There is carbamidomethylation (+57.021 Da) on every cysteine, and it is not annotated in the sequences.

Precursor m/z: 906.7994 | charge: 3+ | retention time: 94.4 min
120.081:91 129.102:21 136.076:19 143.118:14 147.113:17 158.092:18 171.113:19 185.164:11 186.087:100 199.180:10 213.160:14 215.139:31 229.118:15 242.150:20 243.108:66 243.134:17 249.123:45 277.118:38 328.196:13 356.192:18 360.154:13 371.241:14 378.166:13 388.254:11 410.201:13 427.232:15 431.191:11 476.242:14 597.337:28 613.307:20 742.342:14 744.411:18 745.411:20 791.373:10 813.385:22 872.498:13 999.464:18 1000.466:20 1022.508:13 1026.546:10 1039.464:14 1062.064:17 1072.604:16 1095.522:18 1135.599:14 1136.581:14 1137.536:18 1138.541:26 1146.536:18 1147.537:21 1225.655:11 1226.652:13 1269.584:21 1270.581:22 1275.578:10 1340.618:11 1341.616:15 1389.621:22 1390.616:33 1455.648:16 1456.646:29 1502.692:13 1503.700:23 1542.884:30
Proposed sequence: FETAFAEEGGHPIFLSIQDIQLGAK 90%
Modifications: none | Formula: C125H188N30O38 | Calculated mass: 2717.3701 Da | Intensity explained: 29% | Bond coverage: 11 of 24 | Protein match: Ornithine carbamoyltransferase (argF, H9UC34) | Location: 64-88 | Species: Fervidobacterium pennivorans | Measured neutral mass: 2717.376 Da
Assigned peaks: imm F (120.081); y1-H2O (129.102); y1 (147.113); int. LGA (242.150); a2 (249.123); b2 (277.118); b3-H2O (360.154); b3 (378.166); y4 (388.254); b4-H2O (431.191); y7 (744.411); y8 (872.498); y19^2+ (1026.546); y20^2+ (1062.064); y10 (1072.604); y21^2+ (1135.599); y14 (1542.884)

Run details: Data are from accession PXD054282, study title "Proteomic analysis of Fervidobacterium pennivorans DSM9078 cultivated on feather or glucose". Species: Fervidobacterium pennivorans DSM 9078. The sample was digested using trypsin. For these measurements the instrument was Orbitrap Exploris 480.